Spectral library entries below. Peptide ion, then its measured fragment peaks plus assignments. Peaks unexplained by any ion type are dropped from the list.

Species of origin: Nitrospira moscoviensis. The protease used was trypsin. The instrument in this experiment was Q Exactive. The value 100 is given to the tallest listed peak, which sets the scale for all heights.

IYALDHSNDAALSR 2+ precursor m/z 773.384
[110.0710,49%] "immonium H"
[136.0754,67%] "immonium Y"
[175.1185,66%] "y1"
[249.1587,91%] "a2"
[253.0907,20%] "int(DH)"
[277.1532,93%] "b2"
[348.1912,59%] "b3"
[476.7334,27%] "y9-H2O²⁺"
[485.7348,32%] "y9²⁺"
[517.3055,64%] "y5"
[635.3073,28%] "y12²⁺"
[746.3732,35%] "y7"
[833.4119,100%] "y8"
[970.4550,70%] "y9"
[1085.4760,66%] "y10"
Confidence: secure